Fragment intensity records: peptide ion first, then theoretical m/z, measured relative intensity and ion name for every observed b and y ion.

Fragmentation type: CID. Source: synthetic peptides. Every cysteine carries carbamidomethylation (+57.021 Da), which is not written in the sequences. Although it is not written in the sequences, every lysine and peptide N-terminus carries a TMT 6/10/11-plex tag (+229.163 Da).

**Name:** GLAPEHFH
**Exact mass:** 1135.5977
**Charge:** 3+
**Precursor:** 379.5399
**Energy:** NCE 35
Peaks
333.653 (100) (y5++)
471.313 (99) (b3)
400.276 (44) (b2)
666.299 (21) (y5)
440.204 (18) (y3)
417.737 (13) (b6++)
220.606 (10) (y3++)
303.145 (9) (y2)
569.247 (9) (y4)
156.077 (8) (y1)
369.172 (5) (y6++)
697.408 (5) (b5)
491.271 (4) (b7++)
287.192 (3) (b1)

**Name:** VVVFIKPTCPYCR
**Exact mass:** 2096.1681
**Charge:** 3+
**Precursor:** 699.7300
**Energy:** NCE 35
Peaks
572.897 (100) (b6++)
953.397 (74) (y7)
671.947 (73) (b8++)
835.441 (38) (y11++)
884.976 (37) (y12++)
785.907 (35) (y10++)
428.307 (24) (b2)
329.239 (23) (b1)
655.831 (23) (y8++)
674.444 (23) (b4)
962.035 (20) (b12++)
787.528 (19) (b5)
527.375 (18) (b3)
712.373 (13) (y9++)
595.266 (12) (y4)
1241.839 (12) (b7)
755.296 (10) (y5)
882.020 (10) (b11++)
751.962 (9) (b9++)
856.344 (8) (y6)
621.423 (7) (b7++)
477.202 (6) (y7++)
498.213 (4) (y3)
1144.786 (4) (b6)
1310.655 (3) (y8)
249.610 (2) (y3++)
1423.739 (2) (y9)
1570.807 (2) (y10)
378.152 (1) (y5++)

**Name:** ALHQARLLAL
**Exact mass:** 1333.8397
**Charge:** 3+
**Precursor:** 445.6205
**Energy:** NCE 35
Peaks
602.380 (100) (b9++)
566.861 (56) (b8++)
551.350 (18) (b3)
414.291 (17) (b2)
656.445 (14) (y6)
784.504 (11) (y7)
510.319 (10) (b7++)
392.756 (5) (y7++)
453.777 (5) (b6++)
585.408 (4) (y5)
132.102 (3) (y1)
461.285 (2) (y8++)

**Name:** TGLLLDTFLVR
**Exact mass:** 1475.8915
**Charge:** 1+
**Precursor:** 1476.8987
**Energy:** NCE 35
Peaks
635.388 (100) (y5)
1203.719 (74) (b9)
842.518 (67) (b6)
1302.787 (63) (b10)
1090.635 (44) (b8)
614.407 (21) (b4)
943.566 (21) (b7)
727.492 (17) (b5)
501.323 (14) (b3)
1146.688 (8) (y10)
750.414 (5) (y6)
976.583 (4) (y8)
1089.667 (4) (y9)
534.340 (3) (y4)
863.499 (3) (y7)

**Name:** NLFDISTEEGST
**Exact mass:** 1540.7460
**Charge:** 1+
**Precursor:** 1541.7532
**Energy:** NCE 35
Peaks
719.393 (100) (b4)
1278.641 (71) (b9)
832.477 (50) (b5)
1422.695 (48) (b11)
1149.599 (47) (b8)
1335.663 (26) (b10)
919.509 (24) (b6)
604.366 (13) (b3)
1020.556 (13) (b7)
457.297 (6) (b2)

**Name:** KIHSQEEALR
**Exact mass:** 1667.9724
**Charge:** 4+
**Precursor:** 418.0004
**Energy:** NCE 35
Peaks
617.325 (100) (y5)
394.573 (92) (b6+++)
462.805 (75) (b4++)
488.283 (73) (y4)
350.760 (67) (b2++)
309.166 (64) (y5++)
351.559 (52) (b5+++)
359.240 (52) (y3)
526.834 (36) (b5++)
437.587 (34) (b7+++)
175.119 (33) (y1)
279.862 (25) (b3+++)
461.266 (25) (b8+++)
294.218 (22) (b1++)
288.203 (18) (y2)
591.356 (14) (b6++)
691.396 (11) (b8++)
498.961 (8) (b9+++)
373.196 (7) (y6++)
745.384 (7) (y6)
419.289 (5) (b3++)
587.428 (5) (b1)
361.524 (4) (y9+++)
485.241 (4) (y8++)
655.877 (4) (b7++)
700.512 (4) (b2)
323.830 (3) (y8+++)
180.124 (1) (y3++)
244.645 (1) (y4++)
416.712 (1) (y7++)
541.783 (1) (y9++)
832.416 (1) (y7)

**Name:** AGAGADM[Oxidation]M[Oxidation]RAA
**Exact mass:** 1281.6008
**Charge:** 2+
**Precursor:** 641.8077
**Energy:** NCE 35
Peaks
611.264 (100) (y5)
672.351 (24) (b6)
557.324 (3) (b5)
561.765 (3) (b9++)
597.284 (3) (b10++)
429.266 (2) (b3)
982.408 (2) (y10)
301.207 (1) (b1)
854.349 (1) (y8)